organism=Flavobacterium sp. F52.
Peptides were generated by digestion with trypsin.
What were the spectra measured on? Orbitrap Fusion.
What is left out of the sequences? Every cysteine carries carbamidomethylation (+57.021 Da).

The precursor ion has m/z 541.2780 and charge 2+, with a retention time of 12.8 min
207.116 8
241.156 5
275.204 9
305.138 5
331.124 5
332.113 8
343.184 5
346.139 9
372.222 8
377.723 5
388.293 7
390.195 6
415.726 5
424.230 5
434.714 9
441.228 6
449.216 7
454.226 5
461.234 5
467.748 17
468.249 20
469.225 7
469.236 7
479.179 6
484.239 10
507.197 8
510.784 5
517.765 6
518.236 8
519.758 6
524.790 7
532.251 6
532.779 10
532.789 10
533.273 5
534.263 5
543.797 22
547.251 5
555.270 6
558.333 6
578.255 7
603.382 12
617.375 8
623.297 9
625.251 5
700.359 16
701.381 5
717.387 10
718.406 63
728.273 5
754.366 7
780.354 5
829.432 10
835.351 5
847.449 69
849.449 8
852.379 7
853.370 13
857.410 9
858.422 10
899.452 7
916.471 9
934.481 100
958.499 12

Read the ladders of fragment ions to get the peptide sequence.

A neutral mass of 1080.541 Da follows from the precursor at m/z 541.2780 with charge 2+.

y series, read from the C-terminus, starting from water plus a proton (19.018):
y2 275.204: +256.186 = maybe K + K
y3 388.293: +113.089 = L/I
y5 603.382: +215.089 = possibly N + T, or Q + S
y6 718.406: +115.024 = D
y7 847.449: +129.043 = E
y8 934.481: +87.032 = S
Remaining mass between the last y ion and MH+: 147.07 = F

That gives FSED[215.089]L[256.186]; these steps do not settle the rest. L = Leu or Ile.

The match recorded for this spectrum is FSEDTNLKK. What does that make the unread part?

TN accounts for the 215.089 gap (calc. 215.091).
KK accounts for the 256.186 gap (calc. 256.190).
Its calculated mass is 1080.545 Da, and the precursor gives 1080.541.

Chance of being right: 99%
Peak assignments:
mz,ion
934.481,y8
847.449,y7
718.406,y6
468.249,y8^2 iso1
467.748,y8^2
603.382,y5
829.432,y7-18
346.139,b3-18
275.204,y2
916.471,y8-18
207.116,a2
388.293,y3
479.179,b4
701.381,y6-17
424.230,y7^2
331.124,internal DTN